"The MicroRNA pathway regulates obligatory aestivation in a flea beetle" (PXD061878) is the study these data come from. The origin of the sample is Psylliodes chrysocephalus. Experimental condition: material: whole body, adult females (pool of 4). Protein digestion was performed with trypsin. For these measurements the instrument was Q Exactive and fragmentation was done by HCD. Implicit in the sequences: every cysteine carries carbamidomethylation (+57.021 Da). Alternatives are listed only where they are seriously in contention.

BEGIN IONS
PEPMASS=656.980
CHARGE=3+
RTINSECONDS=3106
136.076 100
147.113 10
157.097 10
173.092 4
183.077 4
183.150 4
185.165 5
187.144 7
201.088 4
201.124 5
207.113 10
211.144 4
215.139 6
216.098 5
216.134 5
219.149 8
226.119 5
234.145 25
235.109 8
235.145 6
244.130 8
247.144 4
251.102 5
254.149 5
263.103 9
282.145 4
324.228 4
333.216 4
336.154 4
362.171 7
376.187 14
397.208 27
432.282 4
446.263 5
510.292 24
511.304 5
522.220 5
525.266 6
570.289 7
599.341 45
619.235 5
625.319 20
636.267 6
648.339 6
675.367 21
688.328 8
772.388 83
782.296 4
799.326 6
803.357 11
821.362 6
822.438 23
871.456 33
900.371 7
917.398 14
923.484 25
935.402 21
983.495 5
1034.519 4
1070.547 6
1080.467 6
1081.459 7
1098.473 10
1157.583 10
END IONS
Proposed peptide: EAVKDYDNYVFDIYSK
Posterior probability: 99%
Next best: -
Elemental formula: C91H129N19O30 | Monoisotopic mass: 1967.9153 Da | Explained intensity: 64% | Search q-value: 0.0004 | Source protein: non-specific serine/threonine protein kinase (PSYICH_LOCUS4557, A0A9P0CR31) | Position in protein: 7912-7927 | Protein's organism: Psylliodes chrysocephalus | Measured neutral mass: 1967.918 Da | Order not fixed by the main ion series: E1-A2, V3-D7
Fragment assignments: 147.11 [y1]; 234.15 [y2]; 397.21 [y3]; 510.29 [y4]; 625.32 [y5]; 772.39 [y6]; 871.46 [y7]; 1034.52 [y8]; 201.09 [b2]; 821.36 [b7]; 935.40 [b8]; 1098.47 [b9]; 216.13 [y2-H2O]; 183.08 [b2-H2O]; 282.15 [b3-H2O]; 525.27 [b5-H2O]; 688.33 [b6-H2O]; 803.36 [b7-H2O]; 917.40 [b8-H2O]; 1080.47 [b9-H2O]; 173.09 [a2]; 219.15 [int. VF-CO]; 235.11 [int. FD-CO]; 244.13 [int. KD]; 247.14 [int. VF]; 251.10 [int. YS]; 263.10 [int. FD]; 362.17 [int. VFD]; 376.19 [int. FDI]; 522.22 [int. KDYD]; 136.08 [imm(Y)]